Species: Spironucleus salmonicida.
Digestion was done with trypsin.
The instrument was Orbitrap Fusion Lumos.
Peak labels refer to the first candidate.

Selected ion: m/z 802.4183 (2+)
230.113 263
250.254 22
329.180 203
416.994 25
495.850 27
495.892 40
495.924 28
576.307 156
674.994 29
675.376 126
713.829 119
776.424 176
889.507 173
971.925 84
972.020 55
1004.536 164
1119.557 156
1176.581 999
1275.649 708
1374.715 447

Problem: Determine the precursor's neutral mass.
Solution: 1602.822 Da, where the mass equals 2 times (m/z − 1.00728).

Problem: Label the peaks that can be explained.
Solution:
y11+	1176.581
y12+	1275.649
y13+	1374.715
b2+	230.113
b3+	329.180
y7+	776.424
y8+	889.507
y9+	1004.536
y5+	576.307
y10+	1119.557
y6+	675.376

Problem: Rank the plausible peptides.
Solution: TQVVGDDLTVSQVSR, probability 0.99

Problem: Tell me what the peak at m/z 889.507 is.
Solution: The ion y8+ gives the peak at m/z 889.507; it corresponds to the last 8 residues (LTVSQVSR), charge 1+.

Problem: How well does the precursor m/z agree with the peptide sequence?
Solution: The expected m/z is 802.4179, making the error +0.5 ppm.

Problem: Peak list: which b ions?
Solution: b2 and b3.